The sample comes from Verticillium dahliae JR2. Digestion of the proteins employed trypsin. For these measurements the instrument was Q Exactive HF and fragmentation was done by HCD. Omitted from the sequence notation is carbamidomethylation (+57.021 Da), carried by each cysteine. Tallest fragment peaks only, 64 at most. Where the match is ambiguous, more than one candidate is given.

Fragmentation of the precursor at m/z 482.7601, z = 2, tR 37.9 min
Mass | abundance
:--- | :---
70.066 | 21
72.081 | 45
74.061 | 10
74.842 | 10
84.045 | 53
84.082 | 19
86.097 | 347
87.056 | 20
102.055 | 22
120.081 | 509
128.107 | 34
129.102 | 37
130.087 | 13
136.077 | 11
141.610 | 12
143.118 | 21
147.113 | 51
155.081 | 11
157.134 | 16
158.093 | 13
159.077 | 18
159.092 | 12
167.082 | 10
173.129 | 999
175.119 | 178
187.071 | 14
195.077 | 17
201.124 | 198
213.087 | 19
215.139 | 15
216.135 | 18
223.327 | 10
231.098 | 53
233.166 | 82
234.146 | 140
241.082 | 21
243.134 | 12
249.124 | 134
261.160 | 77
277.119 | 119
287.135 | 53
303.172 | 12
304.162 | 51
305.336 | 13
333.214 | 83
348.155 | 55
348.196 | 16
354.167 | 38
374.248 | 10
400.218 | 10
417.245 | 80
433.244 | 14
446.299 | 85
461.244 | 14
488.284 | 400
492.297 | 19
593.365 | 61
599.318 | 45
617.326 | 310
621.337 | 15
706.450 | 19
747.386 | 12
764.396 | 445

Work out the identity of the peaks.
imm. E-H2O (84.045), imm. L/I (86.097), imm. E (102.055), imm. F (120.081), y1-NH3 (158.093), a2 (173.129), y1 (175.119), b2 (201.124), int. IE-CO (215.139), int. LF-CO (233.166), int. IE (243.134), int. FE-CO (249.124), int. LF (261.160), int. FE (277.119), y2-NH3 (287.135), y2 (304.162), int. FEA (348.155), b3 (348.196), y3-NH3 (400.218), y3 (417.245), int. LFEA (461.244), y4 (488.284), y5-H2O (599.318), y5 (617.326), y6 (764.396)

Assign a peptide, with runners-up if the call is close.
SLFEAIER, almost certain, 99%

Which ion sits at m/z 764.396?
m/z 764.396 is identified as y6, representing the last 6 residues (FEAIER), charge 1+.

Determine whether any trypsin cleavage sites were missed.
Zero missed sites.

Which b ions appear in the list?
b2 and b3.

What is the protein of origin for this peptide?
4-hydroxyphenylpyruvate dioxygenase (VDGE_03922, A0A366NJW7), residues 409 to 416 (other genes whose proteins hold it: 1).